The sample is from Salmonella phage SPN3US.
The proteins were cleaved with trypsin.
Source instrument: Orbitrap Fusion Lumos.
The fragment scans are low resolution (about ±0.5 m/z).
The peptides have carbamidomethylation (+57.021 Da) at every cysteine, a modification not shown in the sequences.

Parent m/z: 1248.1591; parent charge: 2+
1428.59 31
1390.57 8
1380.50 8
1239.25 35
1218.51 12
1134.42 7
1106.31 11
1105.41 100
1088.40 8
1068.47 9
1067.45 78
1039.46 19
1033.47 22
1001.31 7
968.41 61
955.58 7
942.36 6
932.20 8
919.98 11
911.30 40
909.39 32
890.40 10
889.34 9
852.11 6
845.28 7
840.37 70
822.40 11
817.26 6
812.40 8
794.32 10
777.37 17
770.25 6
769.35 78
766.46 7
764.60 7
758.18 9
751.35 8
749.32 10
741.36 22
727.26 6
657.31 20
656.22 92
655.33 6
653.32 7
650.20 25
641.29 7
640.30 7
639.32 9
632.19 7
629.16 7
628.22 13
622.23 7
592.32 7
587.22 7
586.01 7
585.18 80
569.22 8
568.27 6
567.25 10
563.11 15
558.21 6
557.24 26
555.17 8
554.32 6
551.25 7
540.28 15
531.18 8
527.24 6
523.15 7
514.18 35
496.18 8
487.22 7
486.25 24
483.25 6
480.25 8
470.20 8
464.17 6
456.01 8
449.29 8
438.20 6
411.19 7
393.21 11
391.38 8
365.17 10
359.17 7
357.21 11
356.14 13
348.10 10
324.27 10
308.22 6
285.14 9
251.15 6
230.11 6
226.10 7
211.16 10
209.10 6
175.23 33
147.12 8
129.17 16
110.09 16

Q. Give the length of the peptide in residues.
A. 25 residues.

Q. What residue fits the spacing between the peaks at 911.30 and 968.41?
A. Gap 57.11: glycine (G), residue mass 57.02.

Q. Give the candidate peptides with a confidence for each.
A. TGAFHAAIAAGVPIIPVCVSNTSNK
Estimated probability: 99%

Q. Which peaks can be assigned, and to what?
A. imm. H = 110.09, y1 = 147.12, b3 = 230.11, y3 = 348.10, b4-H2O = 359.17, y4 = 449.29, a5 = 486.25, b5-H2O = 496.18, b5 = 514.18, a6 = 557.24, y5 = 563.11, b6-H2O = 567.25, b6 = 585.18, b6 isotope = 586.01, a7 = 628.22, y6-H2O = 632.19, y6 = 650.20, b7 = 656.22, b7 isotope = 657.31, a8 = 741.36, y7 = 749.32, b8-H2O = 751.35, b8 = 769.35, b8 isotope = 770.25, a9 = 812.40, b9-H2O = 822.40, b9 = 840.37, y8 = 909.39, b10 = 911.30, b11 = 968.41, a12 = 1039.46, b12 = 1067.45, b12 isotope = 1068.47, y10-NH3 = 1088.40, y10 = 1105.41, y10 isotope = 1106.31, y11 = 1218.51, precursor-H2O++ = 1239.25, b15 = 1390.57, y13 = 1428.59

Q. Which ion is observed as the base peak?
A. The peak at m/z 1105.41 is the ion y10, which here means the last 10 residues (PVCVSNTSNK), charge 1+.

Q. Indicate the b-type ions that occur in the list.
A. b3, b5, b6, b7, b8, b9, b10, b11, b12 and b15.